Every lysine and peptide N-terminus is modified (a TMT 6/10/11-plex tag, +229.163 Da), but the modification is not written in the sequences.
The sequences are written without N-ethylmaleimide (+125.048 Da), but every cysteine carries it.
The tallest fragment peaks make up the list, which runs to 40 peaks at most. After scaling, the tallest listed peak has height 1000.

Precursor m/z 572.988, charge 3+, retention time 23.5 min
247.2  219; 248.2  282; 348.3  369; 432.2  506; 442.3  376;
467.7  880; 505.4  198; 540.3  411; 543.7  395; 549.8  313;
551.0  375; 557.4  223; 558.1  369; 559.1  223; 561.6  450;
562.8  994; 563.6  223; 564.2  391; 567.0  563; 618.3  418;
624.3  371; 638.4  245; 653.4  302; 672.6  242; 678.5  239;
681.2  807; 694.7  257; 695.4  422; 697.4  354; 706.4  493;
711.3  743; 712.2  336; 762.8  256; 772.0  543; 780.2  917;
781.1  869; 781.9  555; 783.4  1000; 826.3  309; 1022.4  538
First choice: VIPRPVMAGSSSMR 0.99
Molecular formula: C70[13C]4H130N21[15N]O20S2 | Calculated monoisotopic mass: 1715.9378 Da | Share of listed intensity explained: 25% | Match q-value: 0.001 | Organism: Mus musculus | Measured neutral mass: 1715.942 Da | Order not shown by the fragments: P3-R4, P5-V6, M7-A8, G9-S12
Fragment assignments: 348.3 y7++ or b4++, 442.3 b2, 624.3 y6, 638.4 y12++, 678.5 b4-NH3, 694.7 y13++, 695.4 b4 or y7, 706.4 b12++, 762.8 b13-H2O++, 772.0 b13++, 826.3 y8, 1022.4 y10

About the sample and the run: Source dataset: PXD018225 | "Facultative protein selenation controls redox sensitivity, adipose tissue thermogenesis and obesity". Biological source: Mus musculus. The study developed a mass spectrometric method to detect selenium incorporated into proteins in place of sulfur, focusing on thermogenic adipose tissue in mice. It examined facultative selenocysteine incorporation at cysteine sites such as UCP1 C253 and the effect of dietary selenium supplementation. The protease here was trypsin. Acquisition: CID on LTQ Orbitrap Velos. Fragments were measured at unit resolution, so match them within 0.5 m/z.